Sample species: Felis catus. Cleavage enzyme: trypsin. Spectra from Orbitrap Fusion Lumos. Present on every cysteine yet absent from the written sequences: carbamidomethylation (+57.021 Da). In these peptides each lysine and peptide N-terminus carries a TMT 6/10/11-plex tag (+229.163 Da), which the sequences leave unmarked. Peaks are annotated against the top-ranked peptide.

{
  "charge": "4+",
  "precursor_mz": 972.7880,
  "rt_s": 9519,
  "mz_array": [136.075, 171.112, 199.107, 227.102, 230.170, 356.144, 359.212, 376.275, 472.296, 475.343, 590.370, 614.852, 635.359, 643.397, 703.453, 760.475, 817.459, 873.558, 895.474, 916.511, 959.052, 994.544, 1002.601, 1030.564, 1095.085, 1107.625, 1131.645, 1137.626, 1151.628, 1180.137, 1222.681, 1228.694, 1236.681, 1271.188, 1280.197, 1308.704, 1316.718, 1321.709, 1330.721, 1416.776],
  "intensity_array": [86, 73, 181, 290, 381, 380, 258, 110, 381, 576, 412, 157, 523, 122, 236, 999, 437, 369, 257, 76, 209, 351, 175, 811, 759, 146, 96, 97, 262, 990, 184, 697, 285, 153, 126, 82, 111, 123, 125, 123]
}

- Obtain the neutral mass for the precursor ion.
  Multiplying (m/z − 1.00728) by 4 gives a neutral mass of 3887.123 Da.

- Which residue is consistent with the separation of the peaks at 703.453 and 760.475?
  Subtraction gives 57.022, which matches the residue mass of glycine (G) (57.021).

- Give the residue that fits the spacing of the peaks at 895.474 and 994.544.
  Between the peaks lies a gap of 99.070, matching valine (V), for which the residue mass is 99.068.

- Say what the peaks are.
  760.475: y5
1180.137: b18++
1030.564: b15++
1095.085: b16++
1228.694: y9
475.343: y2
635.359: b3
817.459: b11++
590.370: y3
230.170: tag ion
472.296: b2
356.144: int(PEE)
873.558: y6
994.544: b6
227.102: int(PE)
1236.681: b19++
1151.628: b17++
359.212: b1
895.474: b5
703.453: y4
199.107: int(PT)
1002.601: y7
614.852: y9++
1271.188: b20-H2O++
1107.625: b7
1280.197: b20++
1330.721: b21++
1416.776: y11
1321.709: b21-H2O++
643.397: int(GLDK)
1131.645: y8
136.075: imm. Y
916.511: b13++
171.112: int(LG)

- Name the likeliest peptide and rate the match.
  1. EIYPYVIQELRPTLN(deam)ELGISTPEELGLDKV | very likely

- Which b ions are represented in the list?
  b1, b2, b3, b5, b6, b7, b11, b13, b15, b16, b17, b18, b19, b20 and b21.

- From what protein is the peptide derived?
  Cytochrome c oxidase subunit 5A, mitochondrial (COX5A, A0ABI7ZZN3), residues 84 to 113.

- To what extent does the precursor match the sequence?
  Calculated m/z: 972.7879; error: +0.1 ppm.

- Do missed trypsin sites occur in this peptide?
  n = 1; after K29.